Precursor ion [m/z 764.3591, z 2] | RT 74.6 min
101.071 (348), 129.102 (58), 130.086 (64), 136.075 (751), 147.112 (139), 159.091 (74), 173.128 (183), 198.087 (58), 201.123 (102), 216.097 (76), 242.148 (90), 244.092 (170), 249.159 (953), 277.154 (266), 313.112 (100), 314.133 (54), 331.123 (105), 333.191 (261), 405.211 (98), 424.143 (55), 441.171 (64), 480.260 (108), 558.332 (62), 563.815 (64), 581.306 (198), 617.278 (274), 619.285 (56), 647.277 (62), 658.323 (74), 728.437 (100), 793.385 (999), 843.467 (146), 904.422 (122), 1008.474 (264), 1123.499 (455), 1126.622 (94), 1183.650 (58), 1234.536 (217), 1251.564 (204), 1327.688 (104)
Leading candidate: YLQDSQPDTFWK, firm
Mods: none | Chemical formula: C71H98N16O22 | Monoisotopic mass: 1526.7042 Da | Explained intensity: 85% | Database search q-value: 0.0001 | Residues whose order the peaks leave open: Y1-L2, S5-Q6, P7-D8
Identified fragments:
  147.11 y1
  333.19 y2
  480.26 y3
  581.31 y4
  793.39 y6
  1008.47 y8
  1123.50 y9
  1251.56 y10
  277.15 b2
  405.21 b3
  129.10 y1-18
  130.09 y1-17
  904.42 y7-17
  1234.54 y10-17
  617.28 y10-18^2
  249.16 a2
  198.09 int. SQ-18
  216.10 int. SQ
  242.15 int. LQ
  244.09 int. QD
  313.11 int. QDS-18
  314.13 int. PDT
  331.12 int. QDS
  647.28 int. PDTFW
  101.07 imm(Q)
  136.08 imm(Y)
  159.09 imm(W)

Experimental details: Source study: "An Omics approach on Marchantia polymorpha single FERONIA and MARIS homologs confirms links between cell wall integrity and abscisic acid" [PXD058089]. Organism(s): Marchantia polymorpha. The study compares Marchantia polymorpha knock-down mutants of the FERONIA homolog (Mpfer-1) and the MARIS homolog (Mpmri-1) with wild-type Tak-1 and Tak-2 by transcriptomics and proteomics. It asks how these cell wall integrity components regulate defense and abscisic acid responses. Experimental condition: run type: fraction series; material: thallus with rhizoids; pooled conditions: Tak-1, Tak-2, Mpfer-1, Mpmri-1; extract: strong cation exchange fractionation; fraction: SCX fraction 6. Protease for the digest: trypsin. MS instrument: Q Exactive Plus | fragmentation: HCD.